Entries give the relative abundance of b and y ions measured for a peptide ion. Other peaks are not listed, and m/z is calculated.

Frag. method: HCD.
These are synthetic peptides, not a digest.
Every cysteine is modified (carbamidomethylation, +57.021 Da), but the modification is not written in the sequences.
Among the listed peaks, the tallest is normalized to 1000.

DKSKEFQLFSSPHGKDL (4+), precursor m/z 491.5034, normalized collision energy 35
666.357|1000 = y6
569.304|980 = y5
840.421|920 = y8
494.248|840 = y9(2+)
432.245|830 = y4
333.682|750 = y6(2+)
132.102|540 = y1
987.489|510 = y9
420.714|490 = y8(2+)
244.129|450 = b2
753.389|420 = y7
377.198|390 = y7(2+)
285.156|380 = y5(2+)
550.790|380 = y10(2+)
368.187|320 = b6(2+)
735.367|260 = b6
247.129|250 = y2
588.299|250 = b5
863.426|250 = b7
573.962|220 = y15(3+)
605.809|190 = b10(2+)
331.161|180 = b3
459.256|150 = b4
488.759|150 = b8(2+)
375.224|140 = y3
294.653|120 = b5(2+)
562.293|120 = b9(2+)
976.510|120 = b8
544.951|100 = y14(3+)
1100.573|100 = y10
166.084|70 = b3(2+)
329.835|60 = y9(3+)
404.208|60 = b10(3+)
752.875|60 = y13(2+)
794.891|50 = b14(2+)
614.820|40 = y11(2+)

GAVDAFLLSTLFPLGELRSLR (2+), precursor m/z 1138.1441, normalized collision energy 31
967.067|1000 = y17(2+)
175.119|140 = y1
1040.621|110 = y9
674.351|90 = b7
644.420|80 = y5
1024.581|70 = y18(2+)
1187.690|70 = y10
1488.853|70 = y13
414.198|60 = b5
561.267|60 = b6
744.930|50 = y13(2+)
787.435|50 = b8
858.014|50 = y15(2+)
375.235|40 = y3
801.472|40 = y14(2+)
931.549|40 = y16(2+)
1601.937|40 = y14
343.161|30 = b4
1300.774|30 = y11
1401.821|30 = y12
228.134|20 = b3
288.203|20 = y2
594.348|20 = y10(2+)
701.414|20 = y12(2+)
830.484|20 = y7
1074.115|20 = y19(2+)
1332.720|20 = b13
1715.021|20 = y15
650.890|10 = y11(2+)
874.467|10 = b9
1109.633|10 = y20(2+)
1445.804|10 = b14

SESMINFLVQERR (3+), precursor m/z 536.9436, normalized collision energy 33
696.874|1000 = y11(2+)
587.838|250 = y9(2+)
531.296|190 = y8(2+)
217.082|180 = b2
653.358|180 = y10(2+)
175.119|50 = y1
304.114|50 = b3
331.220|40 = y2
474.275|40 = y7(2+)
761.396|30 = y12(2+)
400.741|10 = y6(2+)

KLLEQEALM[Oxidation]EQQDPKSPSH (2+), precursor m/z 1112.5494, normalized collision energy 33
652.341|1000 = y6
340.162|550 = y3
427.194|320 = y4
156.077|270 = y1
243.109|120 = y2
925.535|100 = b8
812.451|90 = b7
741.414|80 = b6
767.368|80 = y7
355.270|70 = b3
1152.528|50 = y10
1572.757|50 = b13
484.313|40 = b4
555.289|40 = y5
612.372|40 = b5
991.960|40 = y17(2+)
1072.571|40 = b9
942.972|30 = b16(2+)
242.186|20 = b2

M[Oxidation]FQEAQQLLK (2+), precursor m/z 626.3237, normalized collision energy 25
957.536|1000 = y8
829.478|880 = y7
295.111|530 = b2
700.435|520 = y6
423.170|360 = b3
147.113|280 = y1
629.398|260 = y5
260.197|200 = y2
1104.605|190 = y9
501.340|170 = y4
552.212|170 = b4
373.281|160 = y3
992.451|120 = b8
1105.535|110 = b9
623.249|90 = b5
879.367|90 = b7
479.272|80 = y8(2+)
751.308|70 = b6
552.806|40 = y9(2+)

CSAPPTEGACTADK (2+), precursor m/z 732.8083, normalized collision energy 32
573.758|1000 = y11(2+)
1146.510|460 = y11
1049.457|280 = y10
319.107|190 = b3
525.232|120 = y10(2+)
248.070|100 = b2
722.314|90 = y7
952.404|60 = y9
1217.547|60 = y12
851.356|50 = y8
262.140|30 = y2
594.255|30 = y5
147.113|20 = y1
333.177|10 = y3
609.277|10 = y12(2+)
665.292|10 = y6

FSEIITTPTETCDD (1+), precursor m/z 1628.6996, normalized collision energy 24
837.293|1000 = y7
938.341|240 = y8
1039.388|240 = y9
1152.473|100 = y10
792.414|80 = b7
1119.557|60 = b10
1220.604|40 = b11
1495.662|30 = b13
477.234|20 = b4
590.318|20 = b5
691.366|20 = b6
1265.557|20 = y11
990.514|10 = b9

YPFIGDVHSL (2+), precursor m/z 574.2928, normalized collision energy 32
740.394|1000 = y7
492.761|990 = y9(2+)
627.310|900 = y6
887.462|880 = y8
356.193|670 = y3
261.123|600 = b2
110.071|550 = imm. H
408.192|330 = b3
455.261|330 = y4
984.515|260 = y9
219.134|230 = y2
465.229|190 = b8(2+)
792.393|180 = b7
693.324|140 = b6
508.745|120 = b9(2+)
521.276|120 = b4
132.102|110 = y1
570.288|80 = y5
444.235|30 = y8(2+)

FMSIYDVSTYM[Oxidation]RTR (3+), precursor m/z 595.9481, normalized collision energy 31
754.364|1000 = y12(2+)
654.306|350 = y10(2+)
515.261|190 = y8(2+)
819.884|170 = y13(2+)
279.116|120 = b2
710.848|120 = y11(2+)
572.774|80 = y9(2+)
366.148|60 = b3
175.119|40 = y1
276.167|20 = y2
465.727|20 = y7(2+)
579.303|10 = y4

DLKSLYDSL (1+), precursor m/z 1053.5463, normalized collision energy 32
444.245|1000 = b4
557.329|750 = b5
835.420|670 = b7
720.393|560 = b6
357.213|460 = b3
825.435|330 = y7

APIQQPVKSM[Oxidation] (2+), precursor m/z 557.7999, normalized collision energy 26
577.301|1000 = y5
522.281|700 = y9(2+)
538.298|490 = b5
410.240|280 = b4
253.085|260 = y2
169.097|250 = b2
381.180|220 = y3
705.360|190 = y6
833.419|180 = y7
282.181|170 = b3
946.503|120 = y8
166.053|100 = y1
734.420|100 = b7
417.213|90 = y7(2+)
473.755|90 = y8(2+)
862.515|80 = b8
475.277|50 = b9(2+)
949.547|40 = b9
480.249|30 = y4
289.154|20 = y5(2+)
635.351|10 = b6

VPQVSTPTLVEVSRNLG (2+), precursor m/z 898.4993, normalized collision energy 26
1184.663|1000 = y11
848.965|815 = y16(2+)
1372.743|519 = y13
325.187|481 = b3
424.255|333 = b4
1285.711|222 = y12
1471.812|222 = y14
774.410|148 = y7
860.983|148 = b16(2+)
197.128|111 = b2
511.287|111 = b5
546.299|111 = y5
612.335|111 = b6
873.479|111 = y8
645.368|74 = y6
1599.870|74 = y15
800.439|37 = y15(2+)
923.520|37 = b9

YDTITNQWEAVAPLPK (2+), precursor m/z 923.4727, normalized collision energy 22
525.340|1000 = y5
454.302|680 = y4
1353.716|480 = y12
244.166|440 = y2
1010.567|420 = y9
824.488|290 = y8
380.145|280 = b3
1252.668|260 = y11
695.445|220 = y7
1321.606|200 = b11
1138.625|170 = y10
836.378|140 = b7
493.229|130 = b4
624.408|130 = y6
784.428|130 = y14(2+)
1392.643|130 = b12
594.277|110 = b5
1602.780|80 = b14
279.098|70 = b2
708.320|70 = b6
733.904|60 = y13(2+)
1022.458|60 = b8
1151.500|50 = b9
1222.537|50 = b10
1466.800|50 = y13
677.362|40 = y12(2+)
357.250|30 = y3
841.941|10 = y15(2+)
1567.848|10 = y14

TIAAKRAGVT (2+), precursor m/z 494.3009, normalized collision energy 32
773.463|1000 = y8
387.235|360 = y8(2+)
702.426|240 = y7
215.139|220 = b2
631.389|120 = y6
443.777|110 = y9(2+)
286.176|70 = b3
503.294|50 = y5
120.066|40 = y1
351.716|20 = y7(2+)
434.772|20 = b9(2+)
868.536|20 = b9
769.468|10 = b8